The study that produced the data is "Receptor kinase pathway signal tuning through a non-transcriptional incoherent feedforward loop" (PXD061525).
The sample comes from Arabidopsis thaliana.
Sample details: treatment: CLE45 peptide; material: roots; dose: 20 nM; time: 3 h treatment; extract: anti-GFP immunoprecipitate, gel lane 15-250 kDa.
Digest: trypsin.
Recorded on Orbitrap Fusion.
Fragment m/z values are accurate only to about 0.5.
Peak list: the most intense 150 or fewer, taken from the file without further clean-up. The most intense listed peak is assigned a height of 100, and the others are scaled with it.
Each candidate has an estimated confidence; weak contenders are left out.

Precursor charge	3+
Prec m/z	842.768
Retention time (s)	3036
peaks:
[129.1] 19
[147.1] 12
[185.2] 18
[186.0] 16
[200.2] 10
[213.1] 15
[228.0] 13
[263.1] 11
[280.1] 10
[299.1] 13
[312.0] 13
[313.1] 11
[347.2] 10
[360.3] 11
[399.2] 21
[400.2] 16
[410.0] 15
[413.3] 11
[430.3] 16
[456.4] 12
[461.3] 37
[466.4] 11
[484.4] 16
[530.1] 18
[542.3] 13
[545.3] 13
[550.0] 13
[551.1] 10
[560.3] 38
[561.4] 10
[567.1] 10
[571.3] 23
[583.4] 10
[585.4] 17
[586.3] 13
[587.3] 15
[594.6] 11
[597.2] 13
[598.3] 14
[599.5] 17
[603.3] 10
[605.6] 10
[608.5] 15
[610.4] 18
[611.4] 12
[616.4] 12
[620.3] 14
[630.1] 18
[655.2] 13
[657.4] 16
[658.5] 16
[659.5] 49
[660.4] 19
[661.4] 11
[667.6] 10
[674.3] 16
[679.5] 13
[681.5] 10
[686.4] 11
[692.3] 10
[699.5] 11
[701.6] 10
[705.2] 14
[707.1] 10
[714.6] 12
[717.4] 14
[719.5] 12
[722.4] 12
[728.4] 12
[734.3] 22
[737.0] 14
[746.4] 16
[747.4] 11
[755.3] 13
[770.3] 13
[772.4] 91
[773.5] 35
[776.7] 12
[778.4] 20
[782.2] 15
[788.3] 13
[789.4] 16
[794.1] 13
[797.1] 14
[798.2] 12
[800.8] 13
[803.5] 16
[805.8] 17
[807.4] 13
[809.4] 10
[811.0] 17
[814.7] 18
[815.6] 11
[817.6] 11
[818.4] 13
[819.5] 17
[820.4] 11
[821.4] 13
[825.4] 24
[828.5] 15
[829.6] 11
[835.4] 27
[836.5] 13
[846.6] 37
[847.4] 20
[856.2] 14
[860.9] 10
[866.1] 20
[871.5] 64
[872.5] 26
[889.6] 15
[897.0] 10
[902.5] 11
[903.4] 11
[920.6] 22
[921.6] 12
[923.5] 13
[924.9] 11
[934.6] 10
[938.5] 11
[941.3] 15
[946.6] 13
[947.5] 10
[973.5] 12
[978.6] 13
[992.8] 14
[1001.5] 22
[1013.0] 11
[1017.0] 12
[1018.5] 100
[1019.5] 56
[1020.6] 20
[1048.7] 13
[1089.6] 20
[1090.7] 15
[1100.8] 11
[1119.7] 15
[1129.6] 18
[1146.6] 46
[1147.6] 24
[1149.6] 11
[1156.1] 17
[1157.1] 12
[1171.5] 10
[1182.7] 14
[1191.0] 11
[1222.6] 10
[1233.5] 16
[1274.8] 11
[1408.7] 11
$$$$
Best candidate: GKNLASYTPSVDM[Oxidation]GAFVIVVNAEK
Chance of being right: 0.99
Modified residues: oxidation on M13 | Molecular formula: C112H180N28O36S | Matched intensity: 35% | Backbone bonds with an ion: 15 of 23 | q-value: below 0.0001 | Protein match: Large ribosomal subunit protein uL13c (RPL13, Q9SYL9) | Position in protein: 128-151 | Residues the ladder does not order: G1-L4, A5-S6, P9-V11, D12-M13, A22-E23
Labelled peaks: 129.1 is y1-H2O | 147.1 is y1 | 347.2 is y3 | 413.3 is b4 | 461.3 is y4 | 542.3 is y5-H2O | 560.3 is y5 | 561.4 is y5 iso1 | 571.3 is b6 | 659.5 is y6 | 660.4 is y6 iso1 | 717.4 is b7-NH3 | 719.5 is b14++ | 734.3 is b7 | 772.4 is y7 | 773.5 is y7 iso1 | 828.5 is b16++ | 835.4 is b8 | 836.5 is b8 iso1 | 846.6 is y16++ | 871.5 is y8 | 872.5 is y8 iso1 | 897.0 is y17++ | 934.6 is b18++ | 978.6 is y18++ | 1001.5 is b10-H2O or y9-NH3 | 1018.5 is y9 | 1089.6 is y10 | 1129.6 is y11-NH3 | 1146.6 is y11 | 1147.6 is y11 iso1 | 1408.7 is y13